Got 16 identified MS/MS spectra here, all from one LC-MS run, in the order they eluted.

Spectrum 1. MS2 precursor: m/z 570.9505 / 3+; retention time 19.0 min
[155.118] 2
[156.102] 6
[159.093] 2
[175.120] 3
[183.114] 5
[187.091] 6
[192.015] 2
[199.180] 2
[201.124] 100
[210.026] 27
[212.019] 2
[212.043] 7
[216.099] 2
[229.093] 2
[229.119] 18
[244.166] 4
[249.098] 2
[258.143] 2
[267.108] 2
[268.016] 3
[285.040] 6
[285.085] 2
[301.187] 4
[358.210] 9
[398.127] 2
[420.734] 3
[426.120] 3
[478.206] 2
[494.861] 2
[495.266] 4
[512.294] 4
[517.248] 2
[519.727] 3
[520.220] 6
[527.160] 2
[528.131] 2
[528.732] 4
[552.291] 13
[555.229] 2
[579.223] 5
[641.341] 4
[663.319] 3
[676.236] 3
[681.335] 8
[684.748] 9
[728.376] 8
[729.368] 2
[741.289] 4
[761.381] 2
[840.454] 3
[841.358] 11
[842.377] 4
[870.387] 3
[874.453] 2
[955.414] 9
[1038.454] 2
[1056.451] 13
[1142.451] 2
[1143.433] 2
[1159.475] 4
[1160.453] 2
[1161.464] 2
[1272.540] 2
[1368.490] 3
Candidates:
#1 NNLHNYNISETVHR, probability 90%
Annotated peaks:
- y1, 175.12
- b2, 229.09
- y4-NH3, 495.27
- y4, 512.29
- y5, 641.34
- y6, 728.38
- b7, 870.39

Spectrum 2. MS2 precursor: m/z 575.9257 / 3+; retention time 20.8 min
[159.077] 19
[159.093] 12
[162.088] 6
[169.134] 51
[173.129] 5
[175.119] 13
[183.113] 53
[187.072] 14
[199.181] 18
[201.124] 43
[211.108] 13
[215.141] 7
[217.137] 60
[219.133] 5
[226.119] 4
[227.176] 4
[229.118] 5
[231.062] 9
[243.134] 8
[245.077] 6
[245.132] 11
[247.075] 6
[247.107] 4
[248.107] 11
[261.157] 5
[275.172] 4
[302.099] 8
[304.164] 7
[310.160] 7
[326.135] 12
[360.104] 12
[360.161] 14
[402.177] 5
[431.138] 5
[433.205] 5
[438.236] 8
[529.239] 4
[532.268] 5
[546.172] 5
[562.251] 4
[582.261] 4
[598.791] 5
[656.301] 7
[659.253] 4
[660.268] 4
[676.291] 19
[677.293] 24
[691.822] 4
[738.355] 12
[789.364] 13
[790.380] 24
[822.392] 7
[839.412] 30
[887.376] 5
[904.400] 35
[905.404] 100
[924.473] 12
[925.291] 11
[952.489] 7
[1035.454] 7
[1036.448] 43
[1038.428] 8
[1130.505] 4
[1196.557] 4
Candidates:
#1 EVDADDEITYHYQK, probability 99%
Annotated peaks:
- a2, 201.12
- b2-H2O, 211.11
- b2, 229.12
- y2, 275.17
- b3-H2O, 326.14
- y3, 438.24
- y8-H2O(2+), 532.27
- y9(2+), 598.79
- y10(2+), 656.30
- y11(2+), 691.82
- y5, 738.36
- y6-NH3, 822.39
- y6, 839.41
- b8, 887.38
- y7, 952.49
- y9, 1196.56

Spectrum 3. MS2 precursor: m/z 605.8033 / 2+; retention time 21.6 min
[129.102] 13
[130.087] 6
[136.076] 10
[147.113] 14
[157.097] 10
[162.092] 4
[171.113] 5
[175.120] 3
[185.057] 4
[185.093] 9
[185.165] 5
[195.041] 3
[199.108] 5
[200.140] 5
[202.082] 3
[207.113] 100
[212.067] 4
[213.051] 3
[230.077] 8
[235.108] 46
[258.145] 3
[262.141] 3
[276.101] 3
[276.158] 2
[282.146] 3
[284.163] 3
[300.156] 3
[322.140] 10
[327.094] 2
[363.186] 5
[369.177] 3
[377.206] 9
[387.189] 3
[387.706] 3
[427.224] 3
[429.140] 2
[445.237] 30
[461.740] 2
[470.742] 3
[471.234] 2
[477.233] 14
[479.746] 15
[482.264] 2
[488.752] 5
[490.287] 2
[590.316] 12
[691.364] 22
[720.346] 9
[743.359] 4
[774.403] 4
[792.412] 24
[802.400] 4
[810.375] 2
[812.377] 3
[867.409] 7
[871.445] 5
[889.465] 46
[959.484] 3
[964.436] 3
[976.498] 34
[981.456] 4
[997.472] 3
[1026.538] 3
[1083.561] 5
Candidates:
#1 SFSPTTINTDK, probability 99%
Annotated peaks:
- y1-H2O, 129.10
- y1-NH3, 130.09
- y1, 147.11
- internal SP-CO, 157.10
- internal PT-CO, 171.11
- internal SP, 185.09
- internal PT, 199.11
- a2, 207.11
- b2, 235.11
- y2, 262.14
- internal PTT-H2O, 282.15
- internal PTT, 300.16
- b3, 322.14
- y3, 363.19
- internal SPTT, 387.19
- y7-H2O(2+), 387.71
- y8(2+), 445.24
- y4, 477.23
- y9-H2O(2+), 479.75
- y9(2+), 488.75
- y5, 590.32
- y6, 691.36
- y7-H2O, 774.40
- y7, 792.41
- y8, 889.47
- y9, 976.50
Further peaks fit a co-eluting peptide: DNNFDDITEK (2+, m/z 605.77): b2 230.08, y2 276.16, y3 377.21, y4 490.29, y6 720.35, y7 867.41, y8 981.46

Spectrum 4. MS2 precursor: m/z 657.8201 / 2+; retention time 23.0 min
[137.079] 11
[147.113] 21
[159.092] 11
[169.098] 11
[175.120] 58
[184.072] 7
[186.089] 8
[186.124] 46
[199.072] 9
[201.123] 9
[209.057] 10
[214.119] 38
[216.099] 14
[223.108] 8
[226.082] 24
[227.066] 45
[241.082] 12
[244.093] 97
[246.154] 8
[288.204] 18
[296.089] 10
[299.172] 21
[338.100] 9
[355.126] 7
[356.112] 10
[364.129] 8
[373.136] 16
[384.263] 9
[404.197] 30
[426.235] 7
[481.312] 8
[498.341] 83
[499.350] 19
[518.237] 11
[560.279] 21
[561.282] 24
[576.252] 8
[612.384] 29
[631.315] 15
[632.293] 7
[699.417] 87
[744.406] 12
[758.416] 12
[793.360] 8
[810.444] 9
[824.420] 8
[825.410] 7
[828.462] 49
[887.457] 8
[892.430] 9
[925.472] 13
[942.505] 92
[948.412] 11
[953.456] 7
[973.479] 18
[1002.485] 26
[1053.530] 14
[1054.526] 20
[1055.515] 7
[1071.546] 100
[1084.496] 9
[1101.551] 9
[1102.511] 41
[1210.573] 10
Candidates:
#1 DQENESNPLLR, probability 99%
Annotated peaks:
- y1, 175.12
- a2, 216.10
- b2-H2O, 226.08
- b2-NH3, 227.07
- b2, 244.09
- y2, 288.20
- b3-H2O, 355.13
- b3-NH3, 356.11
- b3, 373.14
- y3-NH3, 384.26
- y4-NH3, 481.31
- y4, 498.34
- y5, 612.38
- y6, 699.42
- y7-H2O, 810.44
- y7, 828.46
- y8-NH3, 925.47
- y8, 942.51
- y9-H2O, 1053.53
- y9-NH3, 1054.53
- y9, 1071.55

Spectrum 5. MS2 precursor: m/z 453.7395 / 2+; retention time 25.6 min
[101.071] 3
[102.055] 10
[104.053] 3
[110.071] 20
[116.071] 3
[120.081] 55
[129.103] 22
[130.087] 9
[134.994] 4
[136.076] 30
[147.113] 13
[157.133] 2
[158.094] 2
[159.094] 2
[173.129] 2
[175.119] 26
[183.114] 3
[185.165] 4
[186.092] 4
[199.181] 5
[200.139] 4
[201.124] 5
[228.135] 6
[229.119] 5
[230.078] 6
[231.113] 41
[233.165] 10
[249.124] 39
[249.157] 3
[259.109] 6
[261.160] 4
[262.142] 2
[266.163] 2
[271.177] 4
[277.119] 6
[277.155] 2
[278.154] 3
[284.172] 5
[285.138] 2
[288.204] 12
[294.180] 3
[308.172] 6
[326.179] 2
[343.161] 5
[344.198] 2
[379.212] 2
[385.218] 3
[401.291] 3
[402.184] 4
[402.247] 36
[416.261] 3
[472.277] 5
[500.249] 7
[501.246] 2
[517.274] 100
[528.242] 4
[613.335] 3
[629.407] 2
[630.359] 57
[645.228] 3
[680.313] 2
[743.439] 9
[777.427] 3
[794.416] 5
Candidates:
#1 EFIDNLR, probability 99%
Annotated peaks:
- a1, 102.06
- immonium F, 120.08
- y1-NH3, 158.09
- y1, 175.12
- internal NL-CO, 200.14
- internal ID-CO, 201.12
- internal NL, 228.14
- internal ID, 229.12
- internal DN, 230.08
- internal FI-CO, 233.17
- a2, 249.12
- b2-H2O, 259.11
- internal FI, 261.16
- y2-NH3, 271.18
- b2, 277.12
- y2, 288.20
- internal IDN, 343.16
- y3-NH3, 385.22
- y3, 402.25
- y4-NH3, 500.25
- y4, 517.27
- y5-NH3, 613.34
- y5, 630.36
- y6, 777.43

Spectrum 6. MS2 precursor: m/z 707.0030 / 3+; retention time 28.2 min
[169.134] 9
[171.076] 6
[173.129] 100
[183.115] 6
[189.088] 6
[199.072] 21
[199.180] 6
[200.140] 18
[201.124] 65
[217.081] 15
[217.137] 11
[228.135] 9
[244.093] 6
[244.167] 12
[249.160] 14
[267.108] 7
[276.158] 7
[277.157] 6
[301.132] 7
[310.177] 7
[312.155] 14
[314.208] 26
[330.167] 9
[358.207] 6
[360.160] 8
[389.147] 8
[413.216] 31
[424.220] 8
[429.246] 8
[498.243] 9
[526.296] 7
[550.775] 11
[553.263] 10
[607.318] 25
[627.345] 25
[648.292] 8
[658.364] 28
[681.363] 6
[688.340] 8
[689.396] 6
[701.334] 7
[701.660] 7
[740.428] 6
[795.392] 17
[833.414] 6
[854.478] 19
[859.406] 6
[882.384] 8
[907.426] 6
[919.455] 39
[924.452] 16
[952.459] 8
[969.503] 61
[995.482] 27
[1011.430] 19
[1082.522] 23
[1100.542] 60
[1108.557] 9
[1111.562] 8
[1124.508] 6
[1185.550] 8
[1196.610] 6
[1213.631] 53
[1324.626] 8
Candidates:
#1 KC[+57.0215]LDMFSELAENKENYK, probability 99%
Annotated peaks:
- y2, 310.18
- y3, 424.22
- y8(2+), 498.24
- y4, 553.26
- b5, 648.29
- y5, 681.36
- precursor-NH3(3+), 701.33
- y6, 795.39
- y14(2+), 859.41
- b7, 882.38
- y7-NH3, 907.43
- y7, 924.45
- y8, 995.48
- b8, 1011.43
- y9, 1108.56
- b9, 1124.51
- y11, 1324.63

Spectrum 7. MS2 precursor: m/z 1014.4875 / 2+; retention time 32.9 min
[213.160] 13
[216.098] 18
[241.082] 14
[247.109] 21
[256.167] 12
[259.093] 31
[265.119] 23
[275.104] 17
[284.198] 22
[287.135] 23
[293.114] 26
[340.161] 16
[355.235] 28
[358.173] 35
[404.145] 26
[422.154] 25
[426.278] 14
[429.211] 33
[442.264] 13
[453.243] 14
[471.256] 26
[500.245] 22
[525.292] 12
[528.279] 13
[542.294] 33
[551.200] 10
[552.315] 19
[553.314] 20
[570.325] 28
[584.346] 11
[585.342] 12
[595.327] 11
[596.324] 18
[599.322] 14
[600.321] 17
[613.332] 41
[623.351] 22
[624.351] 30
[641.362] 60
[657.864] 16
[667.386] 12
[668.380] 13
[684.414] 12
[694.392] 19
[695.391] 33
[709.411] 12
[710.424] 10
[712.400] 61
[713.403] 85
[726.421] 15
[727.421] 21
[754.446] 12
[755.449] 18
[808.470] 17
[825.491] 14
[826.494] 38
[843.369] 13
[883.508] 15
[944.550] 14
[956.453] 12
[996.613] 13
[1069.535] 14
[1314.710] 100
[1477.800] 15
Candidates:
#1 EYEEYPC[+57.0215]INTQELIVK, probability 90%
Annotated peaks:
- a2, 265.12
- b2-H2O, 275.10
- b2, 293.11
- b3-H2O, 404.15
- b3, 422.15
- b4, 551.20
- y10-H2O(2+), 600.32
- y11(2+), 657.86
- y8, 944.55
- y11, 1314.71
- y12, 1477.80

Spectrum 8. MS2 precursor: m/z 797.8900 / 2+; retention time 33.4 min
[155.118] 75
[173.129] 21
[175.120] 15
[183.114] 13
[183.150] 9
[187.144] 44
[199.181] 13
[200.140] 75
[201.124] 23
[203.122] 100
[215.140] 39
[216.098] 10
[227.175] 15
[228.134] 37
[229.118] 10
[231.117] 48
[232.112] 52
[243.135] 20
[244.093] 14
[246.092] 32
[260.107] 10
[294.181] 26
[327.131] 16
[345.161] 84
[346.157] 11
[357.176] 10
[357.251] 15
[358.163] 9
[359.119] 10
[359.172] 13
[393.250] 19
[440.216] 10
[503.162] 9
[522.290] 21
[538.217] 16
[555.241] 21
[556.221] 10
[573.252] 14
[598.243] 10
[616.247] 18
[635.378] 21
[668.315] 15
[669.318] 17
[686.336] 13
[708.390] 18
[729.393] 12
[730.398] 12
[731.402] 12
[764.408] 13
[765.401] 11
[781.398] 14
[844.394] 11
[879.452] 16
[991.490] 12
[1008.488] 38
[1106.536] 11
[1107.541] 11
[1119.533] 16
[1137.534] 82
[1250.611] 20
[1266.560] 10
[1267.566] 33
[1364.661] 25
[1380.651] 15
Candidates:
#1 VMNIEEEDIEVFK, probability 99%
Annotated peaks:
- a2, 203.12
- b2, 231.12
- y2, 294.18
- b3, 345.16
- internal NIE, 357.18
- internal EDI, 358.16
- y3, 393.25
- internal EEED, 503.16
- y4, 522.29
- y5, 635.38
- y7, 879.45
- y8, 1008.49
- y9-H2O, 1119.53
- y9, 1137.53
- y10, 1250.61
- y11, 1364.66

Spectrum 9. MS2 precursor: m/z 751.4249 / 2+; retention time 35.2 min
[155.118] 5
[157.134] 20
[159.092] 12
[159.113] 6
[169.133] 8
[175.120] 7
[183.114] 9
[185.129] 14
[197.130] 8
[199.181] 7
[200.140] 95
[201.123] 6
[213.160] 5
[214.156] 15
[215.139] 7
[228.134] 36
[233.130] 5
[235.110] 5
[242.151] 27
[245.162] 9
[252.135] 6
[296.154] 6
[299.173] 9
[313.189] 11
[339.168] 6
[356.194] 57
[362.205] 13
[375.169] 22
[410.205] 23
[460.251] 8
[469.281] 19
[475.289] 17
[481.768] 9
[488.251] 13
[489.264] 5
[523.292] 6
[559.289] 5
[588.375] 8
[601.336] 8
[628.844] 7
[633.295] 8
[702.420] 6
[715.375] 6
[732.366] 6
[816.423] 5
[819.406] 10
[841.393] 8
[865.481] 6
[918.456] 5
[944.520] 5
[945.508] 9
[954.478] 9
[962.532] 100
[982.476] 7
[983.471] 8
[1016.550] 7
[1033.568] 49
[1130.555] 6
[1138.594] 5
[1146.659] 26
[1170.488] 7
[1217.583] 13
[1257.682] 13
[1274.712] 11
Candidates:
#1 NIQLAPYNILNTK, probability 99%
Annotated peaks:
- internal LA-CO, 157.13
- internal LA, 185.13
- a2, 200.14
- internal IQ-CO, 214.16
- b2, 228.13
- internal IQ, 242.15
- internal QLA, 313.19
- b3-NH3, 339.17
- b3, 356.19
- y3, 362.21
- internal PYN, 375.17
- b4, 469.28
- y4, 475.29
- y8(2+), 481.77
- internal PYNI, 488.25
- b5-NH3, 523.29
- y5, 588.38
- internal PYNIL, 601.34
- y11-H2O(2+), 628.84
- y6, 702.42
- internal PYNILN, 715.38
- y7, 865.48
- y8-H2O, 944.52
- y8-NH3, 945.51
- y8, 962.53
- y9-NH3, 1016.55
- y9, 1033.57
- y10, 1146.66
- y11-NH3, 1257.68
- y11, 1274.71

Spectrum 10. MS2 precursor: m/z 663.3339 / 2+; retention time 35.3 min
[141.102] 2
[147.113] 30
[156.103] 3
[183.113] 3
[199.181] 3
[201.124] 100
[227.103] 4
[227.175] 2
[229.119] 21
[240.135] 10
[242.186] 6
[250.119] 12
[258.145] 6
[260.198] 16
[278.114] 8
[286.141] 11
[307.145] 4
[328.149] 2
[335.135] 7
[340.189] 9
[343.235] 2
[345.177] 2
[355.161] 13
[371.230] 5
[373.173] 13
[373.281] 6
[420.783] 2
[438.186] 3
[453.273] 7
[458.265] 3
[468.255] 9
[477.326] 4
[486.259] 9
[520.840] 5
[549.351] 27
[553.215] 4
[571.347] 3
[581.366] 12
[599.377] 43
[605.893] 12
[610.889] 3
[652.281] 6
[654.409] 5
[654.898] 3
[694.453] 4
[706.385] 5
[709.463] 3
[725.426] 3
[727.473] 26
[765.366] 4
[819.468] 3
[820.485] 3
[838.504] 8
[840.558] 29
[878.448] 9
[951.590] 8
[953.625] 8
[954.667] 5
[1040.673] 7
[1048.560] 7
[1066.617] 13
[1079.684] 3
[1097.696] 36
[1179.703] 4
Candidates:
#1 NYGILLVDMC[+57.0215]K, probability 90%
Annotated peaks:
- y1, 147.11
- a2, 250.12
- b2, 278.11
- y2, 307.15
- b3, 335.14
- y3, 438.19
- y4, 553.22
- y5, 652.28
- y6, 765.37
- y7, 878.45
- y9, 1048.56
Further peaks fit a co-eluting peptide: DIGSLLKPEILK (2+, m/z 663.41): b2 229.12, y2 260.20, b3 286.14, b4 373.17, y3 373.28, b5 486.26, y5 599.38, y6 727.47, y7 840.56, y9 1040.67, b10 1066.62, y10 1097.70, b11 1179.70

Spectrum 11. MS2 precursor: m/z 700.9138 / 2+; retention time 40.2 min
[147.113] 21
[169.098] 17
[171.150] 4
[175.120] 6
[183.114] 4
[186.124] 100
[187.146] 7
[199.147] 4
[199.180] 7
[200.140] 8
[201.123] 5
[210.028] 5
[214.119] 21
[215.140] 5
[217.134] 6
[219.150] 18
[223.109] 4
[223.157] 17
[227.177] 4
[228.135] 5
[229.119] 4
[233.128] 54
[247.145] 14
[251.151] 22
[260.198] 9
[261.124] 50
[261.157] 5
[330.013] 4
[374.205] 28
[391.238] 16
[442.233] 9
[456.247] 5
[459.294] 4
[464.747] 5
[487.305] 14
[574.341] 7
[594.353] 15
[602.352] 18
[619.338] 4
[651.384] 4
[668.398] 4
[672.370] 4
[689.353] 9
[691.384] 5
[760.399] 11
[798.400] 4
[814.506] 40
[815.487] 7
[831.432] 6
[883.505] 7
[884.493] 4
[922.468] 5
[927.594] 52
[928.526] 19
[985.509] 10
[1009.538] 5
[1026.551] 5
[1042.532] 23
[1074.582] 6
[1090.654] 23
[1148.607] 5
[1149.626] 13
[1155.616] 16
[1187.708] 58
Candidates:
#1 NVPYLLVDNIIK, probability 99%
Annotated peaks:
- y1, 147.11
- a2, 186.12
- b2, 214.12
- y2, 260.20
- internal PYL, 374.21
- internal LVDN, 442.23
- internal DNII, 456.25
- y10(2+), 594.35
- y5, 602.35
- y7, 814.51
- y8, 927.59
- y9, 1090.65
- y10, 1187.71
Further peaks fit a co-eluting peptide: FVLGGPAADAGLTGR (2+, m/z 701.38): y1 175.12, b2 247.15, y8 760.40, y9 831.43, y11 985.51, y12 1042.53, y13 1155.62

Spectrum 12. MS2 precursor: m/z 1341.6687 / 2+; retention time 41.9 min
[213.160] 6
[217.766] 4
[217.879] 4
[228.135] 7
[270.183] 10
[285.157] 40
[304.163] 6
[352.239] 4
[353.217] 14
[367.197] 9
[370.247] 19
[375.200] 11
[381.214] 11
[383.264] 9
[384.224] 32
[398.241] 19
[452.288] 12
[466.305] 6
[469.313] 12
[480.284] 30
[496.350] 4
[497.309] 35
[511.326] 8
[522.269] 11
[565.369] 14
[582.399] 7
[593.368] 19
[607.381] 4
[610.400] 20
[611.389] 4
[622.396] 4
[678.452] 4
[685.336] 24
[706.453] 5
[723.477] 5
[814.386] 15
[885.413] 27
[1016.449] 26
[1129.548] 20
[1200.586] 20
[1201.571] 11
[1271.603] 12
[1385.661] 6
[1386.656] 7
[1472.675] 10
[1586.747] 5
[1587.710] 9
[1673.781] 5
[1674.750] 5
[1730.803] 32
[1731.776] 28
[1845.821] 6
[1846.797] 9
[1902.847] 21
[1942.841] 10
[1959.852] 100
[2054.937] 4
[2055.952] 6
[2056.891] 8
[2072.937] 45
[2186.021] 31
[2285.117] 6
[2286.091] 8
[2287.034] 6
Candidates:
#1 LNGLVIIGGDGSNSNAALMAEYFAER, probability 95%
Annotated peaks:
- internal LV, 213.16
- b2, 228.14
- internal GLV, 270.18
- b3, 285.16
- y2, 304.16
- a4, 370.25
- y3, 375.20
- b4-NH3, 381.21
- internal GLVI, 383.26
- internal NGLV, 384.22
- b4, 398.24
- a5, 469.31
- b5-NH3, 480.28
- b5, 497.31
- y4, 522.27
- a6, 582.40
- b6-NH3, 593.37
- b6, 610.40
- y5, 685.34
- b7-NH3, 706.45
- b7, 723.48
- y6, 814.39
- y7, 885.41
- y8, 1016.45
- y9, 1129.55
- y10, 1200.59
- y11, 1271.60
- y12, 1385.66
- y12 M+1, 1386.66
- y13, 1472.68
- y14, 1586.75
- y15, 1673.78
- y16, 1730.80
- y17, 1845.82
- y18, 1902.85
- y19-NH3, 1942.84
- y19, 1959.85
- y20-H2O, 2054.94
- y20-H2O M+1, 2055.95
- y20, 2072.94
- y21, 2186.02
- y22, 2285.12

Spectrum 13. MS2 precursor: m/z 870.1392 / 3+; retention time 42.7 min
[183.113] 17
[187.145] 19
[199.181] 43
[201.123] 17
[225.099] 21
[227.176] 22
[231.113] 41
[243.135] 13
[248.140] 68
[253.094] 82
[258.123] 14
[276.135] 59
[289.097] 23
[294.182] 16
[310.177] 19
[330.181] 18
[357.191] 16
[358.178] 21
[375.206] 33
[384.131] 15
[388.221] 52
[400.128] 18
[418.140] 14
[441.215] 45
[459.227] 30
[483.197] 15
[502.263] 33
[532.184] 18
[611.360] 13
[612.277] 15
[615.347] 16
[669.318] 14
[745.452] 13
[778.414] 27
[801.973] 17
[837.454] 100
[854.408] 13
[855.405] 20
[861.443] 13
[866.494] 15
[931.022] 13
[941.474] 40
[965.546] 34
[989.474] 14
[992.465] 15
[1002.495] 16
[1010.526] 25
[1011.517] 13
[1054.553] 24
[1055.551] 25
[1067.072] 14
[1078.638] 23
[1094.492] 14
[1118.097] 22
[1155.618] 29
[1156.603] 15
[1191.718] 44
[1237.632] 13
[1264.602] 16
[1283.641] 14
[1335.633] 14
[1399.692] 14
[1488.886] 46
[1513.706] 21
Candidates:
#1 QFVTLC[+57.0215]QENPSILLKPELGFFK, probability 99%
Annotated peaks:
- a2, 248.14
- b2-H2O, 258.12
- b2, 276.14
- y2, 294.18
- b3-H2O, 357.19
- b3-NH3, 358.18
- b3, 375.21
- internal C[+57.0215]QE-H2O, 400.13
- internal C[+57.0215]QE, 418.14
- b4-NH3, 459.23
- internal C[+57.0215]QEN, 532.18
- y5, 611.36
- y14(2+), 801.97
- y7, 837.45
- y15(2+), 866.49
- y8, 965.55
- y17(2+), 1010.53
- y18(2+), 1067.07
- y9, 1078.64
- y10, 1191.72
- b12-H2O, 1399.69
- y13, 1488.89
Further peaks fit a co-eluting peptide: LLDNETLYYLNPSGK (2+, m/z 870.45): b2 227.18, y4 388.22, y5 502.26, y6 615.35, y7 778.41, y8 941.47

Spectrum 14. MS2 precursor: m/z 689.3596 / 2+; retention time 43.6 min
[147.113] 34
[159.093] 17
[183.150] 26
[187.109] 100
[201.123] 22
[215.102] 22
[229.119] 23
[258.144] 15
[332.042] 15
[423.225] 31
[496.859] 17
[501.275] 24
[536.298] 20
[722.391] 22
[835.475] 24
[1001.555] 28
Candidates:
#1 DVDNVLWLFEK, probability 99%
Annotated peaks:
- y1, 147.11
- immonium W, 159.09
- a2, 187.11
- b2, 215.10
- y2-H2O, 258.14
- y3, 423.23
- y5, 722.39
- y6, 835.48

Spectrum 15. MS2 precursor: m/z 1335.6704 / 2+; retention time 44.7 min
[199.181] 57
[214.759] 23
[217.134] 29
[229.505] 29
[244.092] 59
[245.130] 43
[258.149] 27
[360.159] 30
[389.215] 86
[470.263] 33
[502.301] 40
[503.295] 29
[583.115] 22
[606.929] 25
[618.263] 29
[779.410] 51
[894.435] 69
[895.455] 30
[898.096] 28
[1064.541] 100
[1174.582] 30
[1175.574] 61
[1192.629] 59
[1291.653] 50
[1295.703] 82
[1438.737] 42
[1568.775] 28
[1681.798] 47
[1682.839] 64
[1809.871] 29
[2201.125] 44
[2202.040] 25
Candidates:
#1 LIQDPFFQNEFVQGIDNYINQK, probability 90%
Annotated peaks:
- a2, 199.18
- internal PF-CO, 217.13
- internal QD, 244.09
- internal PF, 245.13
- y2-NH3, 258.15
- internal DPF, 360.16
- y3, 389.22
- b4, 470.26
- y4, 502.30
- y6, 779.41
- y7, 894.44
- y9, 1064.54
- y10-H2O, 1174.58
- y10-NH3, 1175.57
- y11, 1291.65
- y12, 1438.74
- y15, 1809.87

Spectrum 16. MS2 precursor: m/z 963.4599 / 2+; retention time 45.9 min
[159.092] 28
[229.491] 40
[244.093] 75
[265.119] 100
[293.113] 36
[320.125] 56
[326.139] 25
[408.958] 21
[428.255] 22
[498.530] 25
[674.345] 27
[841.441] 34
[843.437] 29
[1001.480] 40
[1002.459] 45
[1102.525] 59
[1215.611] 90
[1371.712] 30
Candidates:
#1 EYFDGVLTC[+57.0215]FFLDTAK, probability 90%
Annotated peaks:
- a2, 265.12
- b2, 293.11
- internal FDG, 320.13
- y7, 841.44
- y8, 1001.48
- y9, 1102.53
- y10, 1215.61
- y12, 1371.71

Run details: The sample: organism: Plasmodium falciparum; strain: NF54; extract: streptavidin pull-down of biotinylated proteins; method: nanoLC-MS/MS Orbitrap Exploris 480 DDA positive mode. The digestion used trypsin. These are HCD spectra.